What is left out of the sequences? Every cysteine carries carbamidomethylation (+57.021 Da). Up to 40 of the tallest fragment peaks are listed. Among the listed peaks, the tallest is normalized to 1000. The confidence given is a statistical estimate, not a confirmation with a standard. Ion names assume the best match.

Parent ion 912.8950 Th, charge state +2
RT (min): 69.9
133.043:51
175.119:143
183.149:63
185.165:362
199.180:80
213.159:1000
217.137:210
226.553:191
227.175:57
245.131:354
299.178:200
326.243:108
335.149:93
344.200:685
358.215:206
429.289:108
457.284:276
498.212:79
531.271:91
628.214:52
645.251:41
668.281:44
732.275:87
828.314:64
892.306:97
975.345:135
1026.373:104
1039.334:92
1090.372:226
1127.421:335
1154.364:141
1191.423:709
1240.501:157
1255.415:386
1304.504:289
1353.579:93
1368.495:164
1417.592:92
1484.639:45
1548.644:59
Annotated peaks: 175.119 y1 +R; 335.149 y2 +C; 498.212 y3 +Y; 645.251 y4 +M[Oxidation]; 732.275 y5 +S; 892.306 y6 +C; 1039.334 y7 +M[Oxidation]; 1154.364 y8 +D; 1255.415 y9 +T; 628.214 y9²⁺; 1368.495 y10 +I; 213.159 b2 +VL; 344.200 b3 +M; 457.284 b4 +L; 668.281 y5-CH4SO; 828.314 y6-CH4SO; 975.345 y7-CH4SO; 1090.372 y8-CH4SO; 1191.423 y9-CH4SO; 1304.504 y10-CH4SO; 1417.592 y11-CH4SO; 185.165 a2; 429.289 a4; 199.180 int. LI-CO; 217.137 int. LM-CO; 227.175 int. LI; 245.131 int. LM; 358.215 int. LML; 133.043 Imm-C(cam)
ID: VLMLITDM[Oxidation]CSM[Oxidation]YCR
Match probability: 0.99
Alternative assignments: none in contention
Modifications: oxidation on M8 and oxidation on M11 | Elemental formula: C74H125N19O24S5 | Error: +0.3 ppm | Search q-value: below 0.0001 | Protein: L-lysine 2,3-aminomutase (Ferpe_0541, H9UAY6) | Residues: 119-132 | Organism: Fervidobacterium pennivorans | Neutral mass: 1823.775 Da

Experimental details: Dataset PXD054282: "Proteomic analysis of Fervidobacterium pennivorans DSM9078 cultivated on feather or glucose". Origin (species): Fervidobacterium pennivorans DSM 9078. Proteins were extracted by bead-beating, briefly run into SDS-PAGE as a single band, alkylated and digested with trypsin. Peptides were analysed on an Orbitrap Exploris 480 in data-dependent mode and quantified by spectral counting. Conditions of this sample: strain: DSM 9078; genome: CP003260. Proteins were proteolysed with trypsin. Instrument = Orbitrap Exploris 480.